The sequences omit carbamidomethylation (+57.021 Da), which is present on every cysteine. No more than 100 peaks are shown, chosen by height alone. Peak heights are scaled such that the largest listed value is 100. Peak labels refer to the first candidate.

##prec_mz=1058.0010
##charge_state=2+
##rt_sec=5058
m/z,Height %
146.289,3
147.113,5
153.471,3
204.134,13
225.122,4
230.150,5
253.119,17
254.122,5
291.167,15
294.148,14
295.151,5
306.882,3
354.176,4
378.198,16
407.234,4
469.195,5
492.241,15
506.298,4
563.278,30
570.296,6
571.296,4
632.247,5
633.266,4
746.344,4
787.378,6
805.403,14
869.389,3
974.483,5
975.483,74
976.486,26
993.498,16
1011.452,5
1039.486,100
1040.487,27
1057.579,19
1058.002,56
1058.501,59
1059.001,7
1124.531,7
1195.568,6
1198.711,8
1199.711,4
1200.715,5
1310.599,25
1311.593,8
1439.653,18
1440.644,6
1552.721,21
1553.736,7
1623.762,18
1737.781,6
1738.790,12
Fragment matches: 147.11 [y1], 204.13 [y2], 291.17 [y3], 378.20 [y4], 492.24 [y5], 563.28 [y6], 805.40 [y8], 354.18 [b3], 1011.45 [b8], 1124.53 [b9], 1195.57 [b10], 1310.60 [b11], 1552.72 [b13], 1623.76 [b14], 1058.00 [precursor^2+], 1058.50 [precursor^2+ isotope], 1059.00 [precursor^2+ 2nd isotope], 1311.59 [b11 isotope], 1553.74 [b13 isotope]
Shortlist: {"(+26.02)-QAQQERDELADEIANSSGK": "likely"}

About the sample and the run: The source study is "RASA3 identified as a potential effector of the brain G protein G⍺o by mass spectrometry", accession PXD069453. The origin of the sample is Mus musculus. Conditions of this sample: material: whole brain lysate immunoprecipitate; treatment: control IgG IP; extract: gel plug in-gel tryptic digest. The digesting enzyme was trypsin. Instrument used: Q Exactive Plus. Fragmentation used: HCD.